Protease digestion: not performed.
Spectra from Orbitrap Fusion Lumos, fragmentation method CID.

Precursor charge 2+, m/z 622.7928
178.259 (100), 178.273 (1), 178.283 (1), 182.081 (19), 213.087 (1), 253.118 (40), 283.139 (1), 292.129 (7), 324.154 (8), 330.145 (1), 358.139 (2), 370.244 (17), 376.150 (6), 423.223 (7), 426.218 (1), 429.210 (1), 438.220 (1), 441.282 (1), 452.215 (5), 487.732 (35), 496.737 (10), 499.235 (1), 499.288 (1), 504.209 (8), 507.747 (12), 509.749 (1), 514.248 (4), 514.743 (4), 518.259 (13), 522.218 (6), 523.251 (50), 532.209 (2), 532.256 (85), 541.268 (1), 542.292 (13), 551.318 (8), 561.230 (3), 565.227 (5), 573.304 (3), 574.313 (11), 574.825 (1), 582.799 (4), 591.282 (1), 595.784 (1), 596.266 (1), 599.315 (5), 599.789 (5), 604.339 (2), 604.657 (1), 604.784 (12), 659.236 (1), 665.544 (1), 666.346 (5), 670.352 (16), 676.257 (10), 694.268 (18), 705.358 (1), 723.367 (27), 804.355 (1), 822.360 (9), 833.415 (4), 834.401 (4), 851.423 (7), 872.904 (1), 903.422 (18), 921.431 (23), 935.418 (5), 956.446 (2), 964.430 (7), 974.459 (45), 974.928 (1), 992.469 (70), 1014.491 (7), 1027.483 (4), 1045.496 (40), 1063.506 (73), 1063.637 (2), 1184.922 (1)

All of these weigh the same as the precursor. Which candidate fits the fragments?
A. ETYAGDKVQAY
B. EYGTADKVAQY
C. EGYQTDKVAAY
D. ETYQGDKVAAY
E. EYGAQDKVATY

ETYQGDKVAAY, candidate D.

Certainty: very strong
Matched peaks:
532.256 b10²⁺
1063.506 b10
992.469 b9
523.251 b10-H2O²⁺
974.459 b9-H2O
253.118 y2
1045.496 b10-H2O
487.732 b9-H2O²⁺
723.367 y7
921.431 b8
182.081 y1
903.422 b8-H2O
694.268 b6
370.244 KVAA internal
507.747 y9²⁺
496.737 b9²⁺
676.257 b6-H2O
822.360 b7
324.154 y3
504.209 b4-H2O
551.318 y5
851.423 y8
292.129 YQ internal
423.223 y4
1014.491 y9
376.150 b3-H2O
522.218 b4
452.215 b8-H2O²⁺
666.346 y6
833.415 y8-H2O
834.401 y8-NH3
561.230 b5-H2O
804.355 b7-H2O
213.087 b2-H2O
429.210 QGDK internal
426.218 y8²⁺
705.358 y7-H2O
499.235 y9-NH3²⁺